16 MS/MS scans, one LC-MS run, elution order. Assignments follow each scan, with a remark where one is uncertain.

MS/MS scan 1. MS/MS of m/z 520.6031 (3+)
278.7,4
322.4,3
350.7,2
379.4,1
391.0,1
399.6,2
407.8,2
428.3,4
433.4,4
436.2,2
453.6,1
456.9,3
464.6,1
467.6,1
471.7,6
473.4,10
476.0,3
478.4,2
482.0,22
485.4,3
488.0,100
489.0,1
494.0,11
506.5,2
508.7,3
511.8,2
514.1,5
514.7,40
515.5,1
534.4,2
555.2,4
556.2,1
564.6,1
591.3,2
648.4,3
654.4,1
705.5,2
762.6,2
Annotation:
mz,ion
278.7,b3-H3PO4++
322.4,b4-H3PO4++
428.3,b6++
433.4,y2
456.9,b7++
485.4,b8++
488.0,parent-H3PO4+++
514.7,parent-H2O+++
648.4,y5
705.5,y6
Potential peptides:
1) [TMT6plex]-RTS[Phospho]SGGGGGTGK[TMT6plex]: 0.60
2) [TMT6plex]-RT[Phospho]SSGGGGGTGK[TMT6plex]: 0.30
3) [TMT6plex]-RTSS[Phospho]GGGGGTGK[TMT6plex]: 0.05
Too few site-determining ions to place the modification firmly.
Precursor neutral mass: 1558.787 Da

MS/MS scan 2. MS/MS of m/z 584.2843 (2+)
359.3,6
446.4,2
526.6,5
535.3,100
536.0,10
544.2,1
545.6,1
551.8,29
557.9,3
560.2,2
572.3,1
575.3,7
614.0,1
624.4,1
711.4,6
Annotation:
mz,ion
359.3,y3
446.4,b2
535.3,parent-H3PO4++
575.3,parent-H2O++
711.4,b5-H3PO4
Potential peptides:
1) [TMT6plex]-SEPVS[Phospho]PSR: 0.60
2) [TMT6plex]-S[Phospho]EPVSPSR: 0.30
Too few site-determining ions to place the modification firmly.
Precursor neutral mass: 1166.554 Da

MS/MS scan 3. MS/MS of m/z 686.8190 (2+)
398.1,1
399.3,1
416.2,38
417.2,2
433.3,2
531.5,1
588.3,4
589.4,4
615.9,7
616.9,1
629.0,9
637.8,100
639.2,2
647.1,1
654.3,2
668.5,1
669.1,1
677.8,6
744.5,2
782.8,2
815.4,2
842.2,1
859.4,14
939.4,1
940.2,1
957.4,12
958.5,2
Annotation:
mz,ion
416.2,y4
417.2,y4 isotope
637.8,parent-H3PO4++
654.3,b4
677.8,parent-H2O++
744.5,b6-H3PO4
859.4,b7-H3PO4
957.4,b7
958.5,b7 isotope
Potential peptides:
1) [TMT6plex]-VTGS[Phospho]TSDPGSR: 0.50
2) [TMT6plex]-VT[Phospho]GSTSDPGSR: 0.35
Too few site-determining ions to place the modification firmly.
Precursor neutral mass: 1371.623 Da

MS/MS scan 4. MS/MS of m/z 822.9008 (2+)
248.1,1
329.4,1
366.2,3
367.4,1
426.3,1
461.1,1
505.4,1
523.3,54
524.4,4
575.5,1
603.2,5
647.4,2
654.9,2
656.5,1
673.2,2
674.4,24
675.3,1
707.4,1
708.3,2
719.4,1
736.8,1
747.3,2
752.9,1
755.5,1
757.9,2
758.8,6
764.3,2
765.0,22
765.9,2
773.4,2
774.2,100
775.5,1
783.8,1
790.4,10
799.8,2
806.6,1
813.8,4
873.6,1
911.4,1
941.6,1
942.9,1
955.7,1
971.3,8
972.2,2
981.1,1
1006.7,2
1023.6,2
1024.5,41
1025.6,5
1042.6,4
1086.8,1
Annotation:
mz,ion
523.3,y5
524.4,y5 isotope
603.2,b5
674.4,b6
675.3,b6 isotope
774.2,parent-H3PO4++
813.8,parent-H2O++
971.3,y9
972.2,y9 isotope
1024.5,b10-H3PO4
1025.6,b10-H3PO4 isotope
1042.6,y10
Potential peptides:
1) [TMT6plex]-GSSAAAPPSS[Phospho]PPPGR: 0.98
Chemical formula: C64[13C]4H111N19[15N]O25P; Theoretical neutral mass: 1643.7871 Da; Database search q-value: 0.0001; Precursor neutral mass: 1643.787 Da

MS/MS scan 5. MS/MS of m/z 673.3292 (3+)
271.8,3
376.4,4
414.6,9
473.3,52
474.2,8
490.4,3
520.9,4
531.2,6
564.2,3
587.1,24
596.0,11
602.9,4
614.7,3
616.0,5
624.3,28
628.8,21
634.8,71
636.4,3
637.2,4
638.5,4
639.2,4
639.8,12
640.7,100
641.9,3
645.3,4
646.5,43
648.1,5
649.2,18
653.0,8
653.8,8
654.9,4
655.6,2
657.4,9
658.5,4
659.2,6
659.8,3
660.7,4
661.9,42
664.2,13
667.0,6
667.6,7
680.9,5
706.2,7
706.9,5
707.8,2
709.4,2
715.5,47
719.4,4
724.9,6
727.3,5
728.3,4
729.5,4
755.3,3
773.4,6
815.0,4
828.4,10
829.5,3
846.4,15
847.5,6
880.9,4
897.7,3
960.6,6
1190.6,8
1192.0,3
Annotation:
mz,ion
271.8,y3-H3PO4++
376.4,y1
473.3,y2
474.2,y2 isotope
587.1,y8++ or b9-H2O++
596.0,b9++
636.4,y9++
640.7,parent-H3PO4+++
646.5,b10++ or b4
709.4,y4-H2O
727.3,y4
828.4,y5
829.5,y5 isotope
846.4,b6
847.5,b6 isotope
1190.6,b9
Potential peptides:
1) [TMT6plex]-EGETTVNTETSS[Phospho]PK[TMT6plex]: 0.90
2) [TMT6plex]-EGETTVNTETS[Phospho]SPK[TMT6plex]: 0.10
Too few site-determining ions to place the modification firmly.
Chemical formula: C75[13C]8H139N18[15N]2O35P; Theoretical neutral mass: 2016.9658 Da; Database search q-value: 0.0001; Precursor neutral mass: 2016.966 Da

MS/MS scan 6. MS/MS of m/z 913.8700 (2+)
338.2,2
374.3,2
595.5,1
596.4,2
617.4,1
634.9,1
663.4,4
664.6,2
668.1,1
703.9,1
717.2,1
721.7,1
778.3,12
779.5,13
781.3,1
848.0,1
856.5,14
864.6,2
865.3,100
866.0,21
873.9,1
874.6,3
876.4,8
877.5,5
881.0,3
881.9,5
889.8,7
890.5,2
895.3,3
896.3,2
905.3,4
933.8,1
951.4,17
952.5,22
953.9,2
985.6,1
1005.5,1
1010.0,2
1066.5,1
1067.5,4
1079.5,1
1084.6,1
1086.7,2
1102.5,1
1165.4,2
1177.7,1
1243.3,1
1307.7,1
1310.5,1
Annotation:
mz,ion
338.2,y2
596.4,y4
663.4,b5-H3PO4
778.3,b6-H3PO4
865.3,parent-H3PO4++
876.4,b6
877.5,b6 isotope
951.4,y7
Potential peptides:
1) [TMT6plex]-GSYGS[Phospho]DPEEEEYR: 0.90
2) [TMT6plex]-GS[Phospho]YGSDPEEEEYR: 0.10
Too few site-determining ions to place the modification firmly.
Chemical formula: C71[13C]4H109N17[15N]O33P; Theoretical neutral mass: 1825.7247 Da; Precursor neutral mass: 1825.725 Da

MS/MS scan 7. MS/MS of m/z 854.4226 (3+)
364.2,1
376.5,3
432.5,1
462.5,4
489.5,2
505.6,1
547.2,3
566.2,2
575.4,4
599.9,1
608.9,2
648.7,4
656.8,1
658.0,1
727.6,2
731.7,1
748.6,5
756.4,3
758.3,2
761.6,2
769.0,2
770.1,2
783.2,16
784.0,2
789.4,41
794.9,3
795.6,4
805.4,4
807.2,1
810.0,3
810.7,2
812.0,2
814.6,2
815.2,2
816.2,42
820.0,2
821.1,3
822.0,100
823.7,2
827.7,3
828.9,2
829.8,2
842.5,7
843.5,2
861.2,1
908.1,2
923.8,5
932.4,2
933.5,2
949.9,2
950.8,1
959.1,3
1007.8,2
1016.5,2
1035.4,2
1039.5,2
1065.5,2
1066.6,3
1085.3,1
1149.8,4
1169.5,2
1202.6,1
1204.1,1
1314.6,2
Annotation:
mz,ion
376.5,y1
462.5,y6++
489.5,y2
547.2,b3
575.4,y8++
822.0,parent-H3PO4+++
923.8,y6
959.1,y13-H3PO4++
1149.8,y8
1314.6,b8-H3PO4
Potential peptides:
1) [TMT6plex]-SDDS[Phospho]K[TMT6plex]SSS[Phospho]PEPVTHLK[TMT6plex]: 0.30
2) [TMT6plex]-SDDSK[TMT6plex]S[Phospho]SS[Phospho]PEPVTHLK[TMT6plex]: 0.25
3) [TMT6plex]-SDDSK[TMT6plex]SS[Phospho]S[Phospho]PEPVTHLK[TMT6plex]: 0.20
4) [TMT6plex]-SDDS[Phospho]K[TMT6plex]S[Phospho]SSPEPVTHLK[TMT6plex]: 0.05
Too few site-determining ions to place the modification firmly.
Precursor neutral mass: 2560.246 Da

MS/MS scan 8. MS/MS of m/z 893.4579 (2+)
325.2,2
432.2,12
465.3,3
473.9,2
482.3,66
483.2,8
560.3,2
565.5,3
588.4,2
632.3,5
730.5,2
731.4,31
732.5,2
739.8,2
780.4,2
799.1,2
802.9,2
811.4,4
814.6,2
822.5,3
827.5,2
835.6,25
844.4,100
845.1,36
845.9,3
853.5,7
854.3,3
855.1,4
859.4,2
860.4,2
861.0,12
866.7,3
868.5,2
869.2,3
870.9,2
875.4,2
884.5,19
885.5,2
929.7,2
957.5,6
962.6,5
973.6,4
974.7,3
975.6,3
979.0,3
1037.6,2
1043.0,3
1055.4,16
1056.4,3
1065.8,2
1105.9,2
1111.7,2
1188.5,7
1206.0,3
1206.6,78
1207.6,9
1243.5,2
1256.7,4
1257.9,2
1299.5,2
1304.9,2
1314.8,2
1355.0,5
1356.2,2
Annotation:
mz,ion
432.2,b2
482.3,y4
483.2,y4 isotope
632.3,b4
731.4,b5
732.5,b5 isotope
844.4,parent-H3PO4++
860.4,y8-H3PO4
884.5,parent-H2O++
957.5,y9-H3PO4
1055.4,y9
1206.6,b10-H3PO4
1207.6,b10-H3PO4 isotope
1256.7,y12-H3PO4
Potential peptides:
1) [TMT6plex]-SDSLVPGTHT[Phospho]PPIR: 0.75
2) [TMT6plex]-SDSLVPGT[Phospho]HTPPIR: 0.25
Too few site-determining ions to place the modification firmly.
Precursor neutral mass: 1784.901 Da

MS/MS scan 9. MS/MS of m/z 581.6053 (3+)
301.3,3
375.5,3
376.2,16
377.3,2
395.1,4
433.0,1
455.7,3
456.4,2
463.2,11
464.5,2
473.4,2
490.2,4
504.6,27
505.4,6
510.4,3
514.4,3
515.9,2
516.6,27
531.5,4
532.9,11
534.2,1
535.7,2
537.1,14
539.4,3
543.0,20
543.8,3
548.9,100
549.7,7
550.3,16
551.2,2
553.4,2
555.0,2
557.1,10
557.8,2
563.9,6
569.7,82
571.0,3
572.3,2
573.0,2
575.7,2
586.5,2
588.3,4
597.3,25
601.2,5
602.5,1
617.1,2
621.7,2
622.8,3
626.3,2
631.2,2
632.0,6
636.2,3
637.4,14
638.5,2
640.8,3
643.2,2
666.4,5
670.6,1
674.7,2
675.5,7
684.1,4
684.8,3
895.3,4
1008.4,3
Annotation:
mz,ion
376.2,y1
377.3,y1 isotope
463.2,y2
504.6,b7-H3PO4++
510.4,b2
548.9,parent-H3PO4+++
550.3,y3
551.2,y3 isotope
597.3,b8++
637.4,y4
638.5,y4 isotope
640.8,b9++
895.3,b6-H3PO4
1008.4,b7-H3PO4
Potential peptides:
1) [TMT6plex]-T[Phospho]VS[Phospho]DNSLSSSK[TMT6plex]: 0.45
2) [TMT6plex]-T[Phospho]VSDNS[Phospho]LSSSK[TMT6plex]: 0.35
3) [TMT6plex]-TVS[Phospho]DNS[Phospho]LSSSK[TMT6plex]: 0.20
Too few site-determining ions to place the modification firmly.
Precursor neutral mass: 1741.794 Da

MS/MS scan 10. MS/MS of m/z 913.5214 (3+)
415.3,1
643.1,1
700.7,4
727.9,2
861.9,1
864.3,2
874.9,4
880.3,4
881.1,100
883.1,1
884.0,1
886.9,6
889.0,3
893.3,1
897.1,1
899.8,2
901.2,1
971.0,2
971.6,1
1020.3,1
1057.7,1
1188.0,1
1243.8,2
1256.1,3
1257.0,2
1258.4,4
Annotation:
mz,ion
881.1,parent-H3PO4+++
971.0,b11-H3PO4++
Potential peptides:
1) [TMT6plex]-K[TMT6plex]AES[Phospho]EELEVQK[TMT6plex]PQVK[TMT6plex]: 0.90
Chemical formula: C107[13C]16H209N24[15N]4O38P; Theoretical neutral mass: 2737.5438 Da; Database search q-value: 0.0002; Precursor neutral mass: 2737.542 Da

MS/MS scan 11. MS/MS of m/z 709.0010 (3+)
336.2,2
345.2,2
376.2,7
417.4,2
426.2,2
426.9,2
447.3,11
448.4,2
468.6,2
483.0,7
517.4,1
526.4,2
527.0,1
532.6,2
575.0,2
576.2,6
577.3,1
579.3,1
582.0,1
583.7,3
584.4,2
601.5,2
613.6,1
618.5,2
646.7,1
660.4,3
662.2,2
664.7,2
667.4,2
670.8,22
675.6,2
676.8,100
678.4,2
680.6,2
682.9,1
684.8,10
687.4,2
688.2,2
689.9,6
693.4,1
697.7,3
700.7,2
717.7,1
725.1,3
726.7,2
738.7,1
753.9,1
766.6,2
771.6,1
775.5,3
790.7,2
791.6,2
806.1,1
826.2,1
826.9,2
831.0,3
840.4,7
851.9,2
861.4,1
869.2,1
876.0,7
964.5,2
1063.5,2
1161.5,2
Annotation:
mz,ion
376.2,y1
447.3,y2
448.4,y2 isotope
526.4,b7++
576.2,y3
577.3,y3 isotope
670.8,y10-H3PO4++
675.6,b10-H3PO4++
676.8,parent-H3PO4+++
725.1,b10++
790.7,b12-H3PO4++
Potential peptides:
1) [TMT6plex]-FSHSYLSDS[Phospho]DTEAK[TMT6plex]: 0.75
2) [TMT6plex]-FSHSYLS[Phospho]DSDTEAK[TMT6plex]: 0.15
3) [TMT6plex]-FSHSYLSDSDT[Phospho]EAK[TMT6plex]: 0.10
Too few site-determining ions to place the modification firmly.
Precursor neutral mass: 2123.981 Da

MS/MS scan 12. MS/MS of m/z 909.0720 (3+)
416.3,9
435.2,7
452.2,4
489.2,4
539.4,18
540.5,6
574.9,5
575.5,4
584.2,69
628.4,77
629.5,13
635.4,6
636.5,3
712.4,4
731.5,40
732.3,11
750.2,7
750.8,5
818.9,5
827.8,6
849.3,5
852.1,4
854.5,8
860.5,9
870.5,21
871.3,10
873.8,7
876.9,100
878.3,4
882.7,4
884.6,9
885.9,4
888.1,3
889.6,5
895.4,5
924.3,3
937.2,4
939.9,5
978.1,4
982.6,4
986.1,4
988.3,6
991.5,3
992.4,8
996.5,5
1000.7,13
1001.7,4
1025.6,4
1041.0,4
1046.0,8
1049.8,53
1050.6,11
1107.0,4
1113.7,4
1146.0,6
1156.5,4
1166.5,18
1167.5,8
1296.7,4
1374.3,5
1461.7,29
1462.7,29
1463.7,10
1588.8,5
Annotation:
mz,ion
416.3,b2
435.2,y3
584.2,b9-H3PO4++
628.4,b4
629.5,b4 isotope
635.4,y5
731.5,y13++
852.1,b13++
854.5,b6
876.9,parent-H3PO4+++
895.4,b14++
1000.7,y18-H3PO4++
1046.0,b17++
1049.8,y18++
1146.0,b19++
1461.7,y13
1462.7,y13 isotope
Potential peptides:
1) [TMT6plex]-GEPDPERSS[Phospho]PPMLSADDAEYPR: 0.75
2) [TMT6plex]-GEPDPERS[Phospho]SPPMLSADDAEYPR: 0.20
Too few site-determining ions to place the modification firmly.
Precursor neutral mass: 2724.194 Da

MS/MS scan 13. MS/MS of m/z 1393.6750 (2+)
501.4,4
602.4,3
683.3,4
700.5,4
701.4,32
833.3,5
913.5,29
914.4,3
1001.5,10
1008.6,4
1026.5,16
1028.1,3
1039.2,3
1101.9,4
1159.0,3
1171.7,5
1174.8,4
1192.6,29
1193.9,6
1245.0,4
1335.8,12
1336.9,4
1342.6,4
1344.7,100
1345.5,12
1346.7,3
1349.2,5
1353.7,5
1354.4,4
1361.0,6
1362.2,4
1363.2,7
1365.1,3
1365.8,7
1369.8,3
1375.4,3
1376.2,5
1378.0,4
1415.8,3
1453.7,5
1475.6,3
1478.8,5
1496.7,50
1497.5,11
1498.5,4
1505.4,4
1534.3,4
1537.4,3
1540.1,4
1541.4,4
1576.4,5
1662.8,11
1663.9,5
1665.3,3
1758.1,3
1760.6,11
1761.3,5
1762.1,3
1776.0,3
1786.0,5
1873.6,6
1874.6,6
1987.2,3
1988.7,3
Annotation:
mz,ion
501.4,b3
602.4,b4
683.3,b5-H2O
700.5,y14++
701.4,b5
833.3,y8
913.5,b7
914.4,b7 isotope
1001.5,y10
1008.6,b8-H2O
1026.5,b8
1159.0,y23-H3PO4++
1192.6,b10-H3PO4
1344.7,parent-H3PO4++
1369.8,b11-H2O
1478.8,y15-H2O
1496.7,y15
1662.8,y17-H3PO4
1663.9,y17-H3PO4 isotope
1760.6,y17
1776.0,y18-H3PO4
1786.0,b15
Potential peptides:
1) [TMT6plex]-AAETVPDLPS[Phospho]PPTEAPAPASNTSTR: 0.95
Chemical formula: C113[13C]4H190N30[15N]O45P; Theoretical neutral mass: 2785.3374 Da; Precursor neutral mass: 2785.335 Da

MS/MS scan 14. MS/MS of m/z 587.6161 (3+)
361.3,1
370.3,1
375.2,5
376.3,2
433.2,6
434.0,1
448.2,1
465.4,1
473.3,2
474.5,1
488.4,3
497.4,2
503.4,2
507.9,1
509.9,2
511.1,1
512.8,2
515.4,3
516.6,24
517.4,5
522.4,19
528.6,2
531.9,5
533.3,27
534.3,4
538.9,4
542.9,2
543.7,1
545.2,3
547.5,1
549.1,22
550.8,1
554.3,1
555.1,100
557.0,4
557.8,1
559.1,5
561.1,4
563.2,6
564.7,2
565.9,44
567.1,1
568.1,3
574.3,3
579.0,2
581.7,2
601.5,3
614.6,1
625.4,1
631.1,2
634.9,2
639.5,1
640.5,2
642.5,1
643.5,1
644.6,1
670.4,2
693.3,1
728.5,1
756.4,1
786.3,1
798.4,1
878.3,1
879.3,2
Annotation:
mz,ion
375.2,y3
488.4,y4
497.4,b6++
531.9,b7-H3PO4++
533.3,b3-H3PO4
534.3,b3-H3PO4 isotope
555.1,parent-H3PO4+++
565.9,y9++
601.5,y5
670.4,y6-H3PO4
Potential peptides:
1) [TMT6plex]-FSS[Phospho]PHQS[Phospho]LLSIR: 0.75
2) [TMT6plex]-FS[Phospho]SPHQS[Phospho]LLSIR: 0.25
Too few site-determining ions to place the modification firmly.
Precursor neutral mass: 1759.826 Da

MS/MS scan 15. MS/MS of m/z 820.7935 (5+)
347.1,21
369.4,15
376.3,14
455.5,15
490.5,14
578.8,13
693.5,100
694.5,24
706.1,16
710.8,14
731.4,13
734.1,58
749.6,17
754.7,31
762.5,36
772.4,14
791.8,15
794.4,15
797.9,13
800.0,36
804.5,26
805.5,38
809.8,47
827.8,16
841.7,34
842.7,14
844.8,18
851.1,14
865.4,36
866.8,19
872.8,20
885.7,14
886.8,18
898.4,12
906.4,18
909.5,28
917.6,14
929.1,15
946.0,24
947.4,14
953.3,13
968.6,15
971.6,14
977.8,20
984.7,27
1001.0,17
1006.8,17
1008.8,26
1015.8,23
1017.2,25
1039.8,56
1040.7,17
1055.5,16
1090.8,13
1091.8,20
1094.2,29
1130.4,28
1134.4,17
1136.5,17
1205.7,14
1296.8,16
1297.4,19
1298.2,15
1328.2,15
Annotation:
mz,ion
376.3,y1
693.5,y4
706.1,y10++
754.7,y11++
804.5,y5-NH3
841.7,b19+++
865.4,b20+++
898.4,b13++
968.6,b15-H3PO4++
984.7,y6
1017.2,b16-H3PO4++ or b15++
1039.8,b25+++
1055.5,y7
1094.2,b26+++
1130.4,b8
1296.8,b21-H3PO4++
Potential peptides:
1) [TMT6plex]-EHMMDGVTTRTFC[Carbamidomethyl]GT[Phospho]PDYIAPEIIAYQPYGK[TMT6plex]: 0.85
2) [TMT6plex]-EHMMDGVTTRTFC[Carbamidomethyl]GTPDY[Phospho]IAPEIIAYQPYGK[TMT6plex]: 0.10
Too few site-determining ions to place the modification firmly.
Chemical formula: C174[13C]8H278N41[15N]2O56PS3; Theoretical neutral mass: 4098.9336 Da; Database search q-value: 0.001; Precursor neutral mass: 4098.931 Da

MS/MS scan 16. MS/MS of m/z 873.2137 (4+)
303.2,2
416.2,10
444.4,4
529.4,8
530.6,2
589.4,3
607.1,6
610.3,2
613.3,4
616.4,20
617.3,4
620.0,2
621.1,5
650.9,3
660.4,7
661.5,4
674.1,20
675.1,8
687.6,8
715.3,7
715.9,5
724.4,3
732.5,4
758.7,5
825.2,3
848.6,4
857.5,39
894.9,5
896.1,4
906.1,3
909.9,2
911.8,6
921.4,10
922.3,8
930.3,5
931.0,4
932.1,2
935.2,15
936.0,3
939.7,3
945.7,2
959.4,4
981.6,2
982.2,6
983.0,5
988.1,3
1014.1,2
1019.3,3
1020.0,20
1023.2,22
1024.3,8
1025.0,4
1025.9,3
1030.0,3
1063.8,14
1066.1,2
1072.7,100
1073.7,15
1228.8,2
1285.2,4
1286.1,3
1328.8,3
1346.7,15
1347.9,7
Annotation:
mz,ion
416.2,y3
444.4,b2
529.4,y4
530.6,y4 isotope
610.3,b4-H3PO4
616.4,y5
617.3,y5 isotope
674.1,y12++
857.5,y24-H2O+++ or b22+++
921.4,y8 or b15-H2O++
981.6,b7-H2O
1023.2,b17++
1063.8,b18-H2O++
1072.7,b18++
1228.8,b21++
1285.2,b22++
1346.7,y12
Potential peptides:
1) [TMT6plex]-TLPS[Phospho]PPPEEAHLPLAGQVPSQLYAASLLQR: 0.95
Chemical formula: C152[13C]4H251N39[15N]O48P; Theoretical neutral mass: 3488.8272 Da; Precursor neutral mass: 3488.826 Da

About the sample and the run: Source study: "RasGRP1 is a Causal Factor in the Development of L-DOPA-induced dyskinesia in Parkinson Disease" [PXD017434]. The sample analysed here came from Mus musculus. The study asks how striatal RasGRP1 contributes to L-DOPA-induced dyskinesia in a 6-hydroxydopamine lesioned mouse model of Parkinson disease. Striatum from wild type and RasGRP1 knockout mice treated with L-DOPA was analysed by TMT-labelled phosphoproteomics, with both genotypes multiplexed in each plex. The sample: material: striatum; treatment: L-DOPA; extract: phosphopeptide enrichment (Fe-NTA). Digestion: trypsin. The mass spectrometer used was Orbitrap Fusion, with CID as the fragmentation method. Fragment tolerance: 0.5 m/z.